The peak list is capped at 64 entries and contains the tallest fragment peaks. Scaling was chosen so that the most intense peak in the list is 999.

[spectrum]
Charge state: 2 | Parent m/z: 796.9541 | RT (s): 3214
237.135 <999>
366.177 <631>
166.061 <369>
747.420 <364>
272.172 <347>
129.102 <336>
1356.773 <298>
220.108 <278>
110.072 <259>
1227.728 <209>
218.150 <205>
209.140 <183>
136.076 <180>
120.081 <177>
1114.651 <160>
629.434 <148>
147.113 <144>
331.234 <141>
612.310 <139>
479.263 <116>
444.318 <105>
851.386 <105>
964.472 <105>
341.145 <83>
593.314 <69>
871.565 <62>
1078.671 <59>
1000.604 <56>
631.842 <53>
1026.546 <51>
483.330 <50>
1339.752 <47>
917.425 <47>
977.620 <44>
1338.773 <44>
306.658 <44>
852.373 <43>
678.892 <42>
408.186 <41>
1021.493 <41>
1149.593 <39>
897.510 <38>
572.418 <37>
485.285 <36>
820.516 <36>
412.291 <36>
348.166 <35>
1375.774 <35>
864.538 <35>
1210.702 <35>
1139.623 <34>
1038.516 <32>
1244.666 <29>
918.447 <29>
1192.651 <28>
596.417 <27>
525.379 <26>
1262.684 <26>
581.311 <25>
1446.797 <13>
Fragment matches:
147.113,y1
218.150,y2
331.234,y3
444.318,y4
572.418,y5
629.434,y6
871.565,y8
1000.604,y9
1114.651,y10
1227.728,y11
1356.773,y12
678.892,y12^2
747.420,y13^2
237.135,b2
366.177,b3
479.263,b4
851.386,b7
964.472,b8
1021.493,b9
1149.593,b10
1262.684,b11
631.842,b11^2
1446.797,b13
129.102,y1-18
1210.702,y11-17
1338.773,y12-18
1339.752,y12-17
348.166,b3-18
1244.666,b11-18
209.140,a2
412.291,internal IGKL
110.072,imm. H
Candidate: VHELNEEIGKLLAK, probability 99%
Calculated mass: 1591.8934 Da
Bond coverage: 13 of 13
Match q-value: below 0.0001
Measured neutral mass: 1591.894 Da
Residues the ladder does not order: none

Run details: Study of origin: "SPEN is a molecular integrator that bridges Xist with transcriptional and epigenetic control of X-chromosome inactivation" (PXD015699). Material from Mus musculus was analysed. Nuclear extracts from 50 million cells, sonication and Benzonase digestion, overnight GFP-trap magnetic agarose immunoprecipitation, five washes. The sample: material: nuclear extract; extract: GFP-trap immunoprecipitate. Proteins were cut into peptides with trypsin. Fragmentation: HCD; instrument: Q Exactive HF-X.